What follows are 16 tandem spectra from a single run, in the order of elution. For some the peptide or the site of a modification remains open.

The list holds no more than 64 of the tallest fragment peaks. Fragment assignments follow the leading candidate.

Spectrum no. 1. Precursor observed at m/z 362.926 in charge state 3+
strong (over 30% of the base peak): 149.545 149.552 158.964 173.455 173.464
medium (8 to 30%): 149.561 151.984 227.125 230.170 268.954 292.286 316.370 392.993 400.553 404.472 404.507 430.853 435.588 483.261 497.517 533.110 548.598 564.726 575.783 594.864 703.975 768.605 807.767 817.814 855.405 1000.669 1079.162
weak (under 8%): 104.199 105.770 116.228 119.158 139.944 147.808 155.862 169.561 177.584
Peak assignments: -
Candidate: unknown

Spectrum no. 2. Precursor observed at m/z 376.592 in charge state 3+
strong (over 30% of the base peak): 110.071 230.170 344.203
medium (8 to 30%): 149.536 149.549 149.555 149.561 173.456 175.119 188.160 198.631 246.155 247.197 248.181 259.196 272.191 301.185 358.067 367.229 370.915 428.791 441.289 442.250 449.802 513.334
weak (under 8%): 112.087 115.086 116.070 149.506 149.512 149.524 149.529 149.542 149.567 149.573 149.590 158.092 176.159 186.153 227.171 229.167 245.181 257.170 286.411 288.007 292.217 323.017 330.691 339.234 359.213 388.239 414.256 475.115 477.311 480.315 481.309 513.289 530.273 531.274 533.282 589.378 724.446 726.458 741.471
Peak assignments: -
Candidate: no peptide assigned

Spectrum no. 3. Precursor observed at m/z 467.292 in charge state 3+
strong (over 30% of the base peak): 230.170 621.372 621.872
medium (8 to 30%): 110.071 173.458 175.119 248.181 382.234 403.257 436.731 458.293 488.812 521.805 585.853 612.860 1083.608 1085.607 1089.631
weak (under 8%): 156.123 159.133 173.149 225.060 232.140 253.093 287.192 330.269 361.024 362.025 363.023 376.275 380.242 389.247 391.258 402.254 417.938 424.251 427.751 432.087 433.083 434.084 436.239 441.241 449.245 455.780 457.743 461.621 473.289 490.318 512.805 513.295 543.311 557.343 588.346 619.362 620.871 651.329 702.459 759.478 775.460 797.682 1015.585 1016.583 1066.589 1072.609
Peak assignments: -
Candidate: unidentified

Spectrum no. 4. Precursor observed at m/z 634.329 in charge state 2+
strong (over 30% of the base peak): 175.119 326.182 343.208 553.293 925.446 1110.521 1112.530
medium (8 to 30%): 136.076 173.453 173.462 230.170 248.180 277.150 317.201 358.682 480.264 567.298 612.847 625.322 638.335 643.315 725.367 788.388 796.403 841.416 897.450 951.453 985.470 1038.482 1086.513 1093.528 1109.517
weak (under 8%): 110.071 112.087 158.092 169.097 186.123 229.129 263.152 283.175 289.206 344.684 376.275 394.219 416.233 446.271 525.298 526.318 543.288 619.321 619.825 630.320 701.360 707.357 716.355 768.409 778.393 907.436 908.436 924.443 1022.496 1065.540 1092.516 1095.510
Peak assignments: -
Candidate: not identified

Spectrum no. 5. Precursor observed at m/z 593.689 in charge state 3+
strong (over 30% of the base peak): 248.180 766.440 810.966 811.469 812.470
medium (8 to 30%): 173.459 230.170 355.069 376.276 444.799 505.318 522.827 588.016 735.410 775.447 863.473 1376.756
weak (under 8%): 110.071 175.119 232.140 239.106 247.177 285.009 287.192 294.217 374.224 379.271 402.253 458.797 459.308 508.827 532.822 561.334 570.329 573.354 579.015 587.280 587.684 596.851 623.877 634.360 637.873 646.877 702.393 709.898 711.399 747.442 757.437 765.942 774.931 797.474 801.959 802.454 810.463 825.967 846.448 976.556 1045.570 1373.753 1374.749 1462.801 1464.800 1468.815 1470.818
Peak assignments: 230.17 whole tag, 294.22 b1^2, 374.22 y4^2, 376.28 y1, 505.32 y2, 573.35 b5^2, 587.68 parent-H2O^3, 588.02 parent-NH3^3, 634.36 y3, 637.87 b6^2, 702.39 b7^2, 747.44 y4
Candidate: [TMT6plex]-K[TMT6plex]MWQLEEK[TMT6plex] (tentative, 60%)

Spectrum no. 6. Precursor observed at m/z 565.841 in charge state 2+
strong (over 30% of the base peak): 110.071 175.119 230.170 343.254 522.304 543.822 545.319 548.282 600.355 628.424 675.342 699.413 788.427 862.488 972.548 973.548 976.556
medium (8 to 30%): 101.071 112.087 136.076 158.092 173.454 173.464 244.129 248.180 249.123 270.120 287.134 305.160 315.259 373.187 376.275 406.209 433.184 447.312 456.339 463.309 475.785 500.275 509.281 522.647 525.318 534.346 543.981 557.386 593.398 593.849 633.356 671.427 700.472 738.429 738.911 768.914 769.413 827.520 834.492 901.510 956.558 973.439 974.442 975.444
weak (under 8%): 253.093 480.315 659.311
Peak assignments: 101.07 Q immonium, 112.09 R-NH3 immonium, 158.09 y1-NH3, 175.12 y1, 230.17 whole tag, 244.13 int TAA, 287.13 y2-NH3, 315.26 a1, 343.25 b1, 456.34 b2, 557.39 b3, 628.42 b4, 675.34 y6, 788.43 y7, 827.52 b6, 956.56 b7
Candidate: [TMT6plex]-LITAAQER (leaning, 80%)

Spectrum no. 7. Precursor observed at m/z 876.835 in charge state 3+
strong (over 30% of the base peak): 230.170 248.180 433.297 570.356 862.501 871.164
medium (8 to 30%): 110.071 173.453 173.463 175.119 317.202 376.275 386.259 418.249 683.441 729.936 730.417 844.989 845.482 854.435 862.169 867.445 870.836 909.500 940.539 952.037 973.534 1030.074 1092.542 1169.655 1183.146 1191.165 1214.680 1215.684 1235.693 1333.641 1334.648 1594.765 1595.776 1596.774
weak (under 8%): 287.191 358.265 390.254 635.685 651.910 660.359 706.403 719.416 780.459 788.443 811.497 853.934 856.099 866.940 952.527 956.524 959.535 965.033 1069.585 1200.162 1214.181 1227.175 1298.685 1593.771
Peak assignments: -
Candidate: unidentified

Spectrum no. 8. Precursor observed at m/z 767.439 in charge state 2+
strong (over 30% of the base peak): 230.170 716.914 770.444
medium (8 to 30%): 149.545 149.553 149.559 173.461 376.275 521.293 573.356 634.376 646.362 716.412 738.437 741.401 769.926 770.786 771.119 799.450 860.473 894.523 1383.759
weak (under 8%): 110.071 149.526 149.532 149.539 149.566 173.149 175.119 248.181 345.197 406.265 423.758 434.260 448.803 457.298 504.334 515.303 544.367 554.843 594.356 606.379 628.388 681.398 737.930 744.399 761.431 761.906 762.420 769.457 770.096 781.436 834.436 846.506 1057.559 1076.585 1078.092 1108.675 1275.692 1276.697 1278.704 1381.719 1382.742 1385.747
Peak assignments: -
Candidate: no reliable match

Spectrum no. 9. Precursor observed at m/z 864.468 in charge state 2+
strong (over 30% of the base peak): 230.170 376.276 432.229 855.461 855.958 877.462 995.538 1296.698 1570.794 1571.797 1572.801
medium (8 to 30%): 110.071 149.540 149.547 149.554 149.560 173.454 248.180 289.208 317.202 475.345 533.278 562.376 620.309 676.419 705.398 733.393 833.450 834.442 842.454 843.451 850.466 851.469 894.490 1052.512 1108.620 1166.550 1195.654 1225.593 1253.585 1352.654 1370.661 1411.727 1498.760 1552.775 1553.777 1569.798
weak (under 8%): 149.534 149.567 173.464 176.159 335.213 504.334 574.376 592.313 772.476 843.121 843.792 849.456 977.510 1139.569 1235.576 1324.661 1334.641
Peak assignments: -
Candidate: unknown

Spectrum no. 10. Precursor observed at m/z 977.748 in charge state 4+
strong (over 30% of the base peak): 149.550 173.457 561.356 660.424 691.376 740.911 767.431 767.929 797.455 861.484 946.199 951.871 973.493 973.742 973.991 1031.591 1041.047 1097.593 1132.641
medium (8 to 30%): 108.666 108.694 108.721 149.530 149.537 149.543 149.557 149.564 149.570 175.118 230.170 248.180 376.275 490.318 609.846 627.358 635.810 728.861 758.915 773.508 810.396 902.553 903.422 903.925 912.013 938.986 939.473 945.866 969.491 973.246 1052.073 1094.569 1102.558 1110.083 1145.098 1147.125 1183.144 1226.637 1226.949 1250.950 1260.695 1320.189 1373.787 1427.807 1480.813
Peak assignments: -
Candidate: no confident match

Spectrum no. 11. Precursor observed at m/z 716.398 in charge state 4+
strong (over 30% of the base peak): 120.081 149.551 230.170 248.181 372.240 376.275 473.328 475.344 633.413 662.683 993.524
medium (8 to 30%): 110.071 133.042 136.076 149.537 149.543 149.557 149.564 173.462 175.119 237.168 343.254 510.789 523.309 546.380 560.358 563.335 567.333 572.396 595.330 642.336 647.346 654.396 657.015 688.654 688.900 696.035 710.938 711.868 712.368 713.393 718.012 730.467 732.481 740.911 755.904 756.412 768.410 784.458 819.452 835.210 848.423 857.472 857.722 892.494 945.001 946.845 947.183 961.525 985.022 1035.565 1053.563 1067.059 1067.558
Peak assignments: -
Candidate: unidentified

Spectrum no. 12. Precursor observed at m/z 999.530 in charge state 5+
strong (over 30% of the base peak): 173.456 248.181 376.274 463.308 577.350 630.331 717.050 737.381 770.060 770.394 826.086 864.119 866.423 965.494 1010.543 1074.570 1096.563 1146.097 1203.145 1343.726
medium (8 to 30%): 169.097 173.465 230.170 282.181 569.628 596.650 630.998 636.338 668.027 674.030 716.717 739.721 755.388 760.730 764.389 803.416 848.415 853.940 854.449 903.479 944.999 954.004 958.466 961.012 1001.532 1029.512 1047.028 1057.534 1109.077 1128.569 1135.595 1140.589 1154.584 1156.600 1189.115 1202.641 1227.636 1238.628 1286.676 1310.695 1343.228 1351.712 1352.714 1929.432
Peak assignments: -
Candidate: none found

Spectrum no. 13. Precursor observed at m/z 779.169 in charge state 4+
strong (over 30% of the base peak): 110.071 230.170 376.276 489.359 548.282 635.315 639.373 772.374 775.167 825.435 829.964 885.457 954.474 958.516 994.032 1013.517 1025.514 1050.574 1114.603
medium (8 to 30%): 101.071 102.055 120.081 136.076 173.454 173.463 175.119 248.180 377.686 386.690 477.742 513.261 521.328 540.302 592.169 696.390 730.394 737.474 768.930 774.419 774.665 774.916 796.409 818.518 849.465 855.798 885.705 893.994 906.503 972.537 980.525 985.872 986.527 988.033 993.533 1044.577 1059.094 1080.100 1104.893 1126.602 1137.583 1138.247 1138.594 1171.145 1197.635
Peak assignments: -
Candidate: no reliable match

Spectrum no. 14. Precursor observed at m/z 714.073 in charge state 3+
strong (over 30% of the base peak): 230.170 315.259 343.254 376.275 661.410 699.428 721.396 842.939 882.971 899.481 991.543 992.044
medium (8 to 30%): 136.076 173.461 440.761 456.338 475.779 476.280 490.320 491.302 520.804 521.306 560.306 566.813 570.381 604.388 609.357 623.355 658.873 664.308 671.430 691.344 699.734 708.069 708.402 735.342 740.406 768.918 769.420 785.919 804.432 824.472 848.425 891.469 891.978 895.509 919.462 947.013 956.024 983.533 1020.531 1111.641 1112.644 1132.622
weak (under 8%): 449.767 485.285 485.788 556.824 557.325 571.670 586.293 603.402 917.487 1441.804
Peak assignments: -
Candidate: unassigned

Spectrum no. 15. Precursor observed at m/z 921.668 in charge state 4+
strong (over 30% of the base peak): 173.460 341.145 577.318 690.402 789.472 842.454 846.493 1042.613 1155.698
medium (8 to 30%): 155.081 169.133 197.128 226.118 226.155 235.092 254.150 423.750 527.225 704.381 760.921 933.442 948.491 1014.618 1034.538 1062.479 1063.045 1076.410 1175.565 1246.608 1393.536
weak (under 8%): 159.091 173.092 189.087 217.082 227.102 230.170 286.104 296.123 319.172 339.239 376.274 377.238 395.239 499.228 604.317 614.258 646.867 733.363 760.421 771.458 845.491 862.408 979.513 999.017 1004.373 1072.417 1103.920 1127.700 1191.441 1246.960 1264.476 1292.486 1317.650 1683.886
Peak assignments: -
Candidate: not identified

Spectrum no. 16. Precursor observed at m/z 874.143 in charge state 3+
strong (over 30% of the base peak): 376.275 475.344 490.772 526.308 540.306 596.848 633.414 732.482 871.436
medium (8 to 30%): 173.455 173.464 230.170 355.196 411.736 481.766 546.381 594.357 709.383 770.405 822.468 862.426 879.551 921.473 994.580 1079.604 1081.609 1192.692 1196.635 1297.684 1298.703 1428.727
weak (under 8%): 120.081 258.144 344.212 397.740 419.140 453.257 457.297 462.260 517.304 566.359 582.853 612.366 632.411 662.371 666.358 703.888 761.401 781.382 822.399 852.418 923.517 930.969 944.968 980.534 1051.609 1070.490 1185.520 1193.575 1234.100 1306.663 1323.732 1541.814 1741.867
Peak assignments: -
Candidate: unassigned

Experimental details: The biological material was derived from Homo sapiens. Proteolytic enzyme: trypsin. MS2 spectra: HCD, acquired on Orbitrap Fusion.